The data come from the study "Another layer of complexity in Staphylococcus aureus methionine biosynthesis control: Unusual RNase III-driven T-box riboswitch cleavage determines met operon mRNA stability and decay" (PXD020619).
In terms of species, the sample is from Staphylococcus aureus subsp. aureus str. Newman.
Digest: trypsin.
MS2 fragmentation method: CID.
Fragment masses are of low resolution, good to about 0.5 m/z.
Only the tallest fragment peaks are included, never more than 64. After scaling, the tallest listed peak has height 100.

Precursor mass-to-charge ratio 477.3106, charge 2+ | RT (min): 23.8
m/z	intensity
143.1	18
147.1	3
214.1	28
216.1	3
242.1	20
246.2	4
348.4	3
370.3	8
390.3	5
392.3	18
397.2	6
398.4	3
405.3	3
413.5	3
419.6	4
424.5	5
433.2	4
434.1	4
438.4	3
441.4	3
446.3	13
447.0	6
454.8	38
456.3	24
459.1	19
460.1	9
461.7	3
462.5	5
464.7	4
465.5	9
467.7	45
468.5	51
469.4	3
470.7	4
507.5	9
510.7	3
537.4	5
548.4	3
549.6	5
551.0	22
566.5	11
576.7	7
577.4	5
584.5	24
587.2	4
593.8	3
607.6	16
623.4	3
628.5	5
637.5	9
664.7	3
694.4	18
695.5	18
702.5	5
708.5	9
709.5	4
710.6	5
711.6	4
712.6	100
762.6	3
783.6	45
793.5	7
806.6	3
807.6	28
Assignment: [Carbamidomethyl]-IAQKPIVK
Conf.: 80%
Lower-ranked matches: something else (20%)
Peaks accounted for: 712.6 = y6 | 468.5 = p-H2O^2+ | 783.6 = y7 | 807.6 = b7 | 214.1 = a2 | 584.5 = y5 | 456.3 = y4 | 242.1 = b2 | 392.3 = y7^2+ | 695.5 = y6-NH3 | 143.1 = a1 | 566.5 = y5-H2O | 708.5 = b6 | 370.3 = b3 | 577.4 = b5-H2O | 246.2 = y2 | 709.5 = b6 isotope | 438.4 = y4-H2O | 147.1 = y1